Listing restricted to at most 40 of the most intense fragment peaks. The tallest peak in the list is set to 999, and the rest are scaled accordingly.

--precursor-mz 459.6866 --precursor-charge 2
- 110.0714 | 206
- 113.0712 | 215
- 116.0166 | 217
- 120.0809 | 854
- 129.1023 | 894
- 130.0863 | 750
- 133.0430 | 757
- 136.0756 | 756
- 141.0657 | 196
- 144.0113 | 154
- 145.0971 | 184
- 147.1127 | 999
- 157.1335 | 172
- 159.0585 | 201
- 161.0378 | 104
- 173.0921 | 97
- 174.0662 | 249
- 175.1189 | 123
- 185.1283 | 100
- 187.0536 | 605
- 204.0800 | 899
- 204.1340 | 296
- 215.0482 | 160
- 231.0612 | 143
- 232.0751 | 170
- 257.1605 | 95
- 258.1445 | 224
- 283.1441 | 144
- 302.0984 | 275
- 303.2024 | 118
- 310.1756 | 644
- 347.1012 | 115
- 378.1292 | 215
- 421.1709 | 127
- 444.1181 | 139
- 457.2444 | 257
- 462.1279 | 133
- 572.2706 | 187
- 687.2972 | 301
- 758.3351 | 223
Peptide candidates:
- C[Carbamidomethyl]ADDFYK	very high
Formula: C40H55N9O14S | Explained intensity: 69% | Bonds covered: 6 of 6 | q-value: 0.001 | Order taken from the database: none
Explained peaks:
- 110.0714 | 206 none
- 113.0712 | 215 none
- 116.0166 | 217 none
- 120.0809 | 854 imm(F)
- 129.1023 | 894 y1-18
- 130.0863 | 750 y1-17
- 133.0430 | 757 a1
- 136.0756 | 756 imm(Y)
- 141.0657 | 196 none
- 144.0113 | 154 none
- 145.0971 | 184 none
- 147.1127 | 999 y1
- 157.1335 | 172 none
- 159.0585 | 201 none
- 161.0378 | 104 none
- 173.0921 | 97 none
- 174.0662 | 249 none
- 175.1189 | 123 none
- 185.1283 | 100 none
- 187.0536 | 605 none
- 204.0800 | 899 a2
- 204.1340 | 296 none
- 215.0482 | 160 none
- 231.0612 | 143 int DD
- 232.0751 | 170 b2
- 257.1605 | 95 none
- 258.1445 | 224 none
- 283.1441 | 144 none
- 302.0984 | 275 int ADD
- 303.2024 | 118 none
- 310.1756 | 644 y2
- 347.1012 | 115 b3
- 378.1292 | 215 int DDF
- 421.1709 | 127 none
- 444.1181 | 139 b4-18
- 457.2444 | 257 y3
- 462.1279 | 133 b4
- 572.2706 | 187 y4
- 687.2972 | 301 y5
- 758.3351 | 223 y6

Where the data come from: The study covers Spodoptera frugiperda and Trichoplusia ni. Conditions of this sample: strain: Sf21; material: cells; extract: tryptic peptides, high pH reversed-phase prefractionated; method: MaxQuant Andromeda peak list, HCD FTMS. Proteins were subjected to digestion with trypsin. Fragment peaks have been charge-reduced to 1+ wherever their charge could be determined.